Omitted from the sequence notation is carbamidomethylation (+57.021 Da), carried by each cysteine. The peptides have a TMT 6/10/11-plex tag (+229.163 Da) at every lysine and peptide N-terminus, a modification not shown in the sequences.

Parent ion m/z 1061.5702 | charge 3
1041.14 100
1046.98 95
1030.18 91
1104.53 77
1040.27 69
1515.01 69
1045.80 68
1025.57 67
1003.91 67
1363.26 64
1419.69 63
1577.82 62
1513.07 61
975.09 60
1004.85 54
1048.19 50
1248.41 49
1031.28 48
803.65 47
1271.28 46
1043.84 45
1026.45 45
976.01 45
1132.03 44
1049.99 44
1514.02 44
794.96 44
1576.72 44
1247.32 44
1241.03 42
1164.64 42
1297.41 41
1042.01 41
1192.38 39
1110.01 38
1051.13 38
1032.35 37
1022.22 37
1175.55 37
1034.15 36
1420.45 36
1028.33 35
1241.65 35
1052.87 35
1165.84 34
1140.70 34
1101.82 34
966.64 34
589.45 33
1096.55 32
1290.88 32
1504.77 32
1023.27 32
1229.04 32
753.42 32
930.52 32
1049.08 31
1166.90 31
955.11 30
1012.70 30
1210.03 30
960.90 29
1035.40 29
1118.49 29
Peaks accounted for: 589.45 is b3, 803.65 is b12++, 975.09 is b15++, 1104.53 is y11, 1140.70 is y21++, 1241.03 is b19++, 1297.41 is y24++, 1419.69 is y26++, 1504.77 is b11 or b26++, 1576.72 is y15
First choice: DIMVTIRPHVLTPFVEECLVAAAGGTR selected as M+1 (very low) / DIMVTIR(cit)PHVLTPFVEECLVAAAGGTR (very low)
The extra dalton could be deamidation or an isotope peak.

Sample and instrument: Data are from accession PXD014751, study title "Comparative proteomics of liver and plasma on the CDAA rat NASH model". Taxon: Rattus norvegicus. Recorded for this sample: strain: Han Wistar (RjHan:WI); time: 12 weeks on diet; diet: CDAA and CSAA animals mixed in one TMT plex. Peptides were produced with trypsin as the protease. Mass spectrometer Orbitrap Fusion Lumos, fragmentation CID. Expect fragment mass errors of up to 0.5 m/z.